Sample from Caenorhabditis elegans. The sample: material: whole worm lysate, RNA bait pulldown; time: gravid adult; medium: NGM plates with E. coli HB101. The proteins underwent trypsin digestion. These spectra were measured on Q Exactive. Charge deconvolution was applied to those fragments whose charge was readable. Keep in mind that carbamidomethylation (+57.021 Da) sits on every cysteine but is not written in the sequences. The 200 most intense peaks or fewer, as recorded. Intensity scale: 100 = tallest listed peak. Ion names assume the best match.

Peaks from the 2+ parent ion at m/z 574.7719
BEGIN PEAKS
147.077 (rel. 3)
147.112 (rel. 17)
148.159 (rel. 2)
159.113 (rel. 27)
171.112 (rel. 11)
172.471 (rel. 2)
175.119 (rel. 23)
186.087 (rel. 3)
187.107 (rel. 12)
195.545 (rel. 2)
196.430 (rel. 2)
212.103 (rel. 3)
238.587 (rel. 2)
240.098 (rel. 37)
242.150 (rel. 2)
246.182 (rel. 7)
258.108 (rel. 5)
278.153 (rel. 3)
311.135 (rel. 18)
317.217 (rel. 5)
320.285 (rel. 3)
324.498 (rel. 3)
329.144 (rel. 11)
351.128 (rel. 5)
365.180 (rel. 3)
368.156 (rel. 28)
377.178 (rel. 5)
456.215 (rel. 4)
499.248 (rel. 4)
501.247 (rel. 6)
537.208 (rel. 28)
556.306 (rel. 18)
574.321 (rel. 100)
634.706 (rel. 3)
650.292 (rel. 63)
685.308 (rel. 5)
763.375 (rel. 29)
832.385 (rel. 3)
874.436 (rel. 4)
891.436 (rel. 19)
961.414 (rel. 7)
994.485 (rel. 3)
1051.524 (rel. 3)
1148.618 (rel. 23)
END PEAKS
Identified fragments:
m/z 650.292: y5
m/z 240.098: b2-H2O
m/z 763.375: y6
m/z 368.156: b3-H2O
m/z 537.208: y4
m/z 175.119: y1
m/z 891.436: y7
m/z 501.247: y8-H2O++
m/z 258.108: b2
m/z 377.178: y3
m/z 499.248: b4
m/z 242.150: int QI
Possible sequences:
* EQQIICSDR [almost certain]
PTMs: only the fixed ones
Calculated monoisotopic mass: 1147.5292 Da
Intensity explained: 44%
Cleavages seen: 6 of 8
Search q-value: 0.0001
Protein: Chromo domain-containing protein (cec-6, Q22430)
Position in protein: 513-521
Protein's organism: Caenorhabditis elegans
Observed mass: 1147.529 Da
Stretches of unproven order: E1-Q2, S7-D8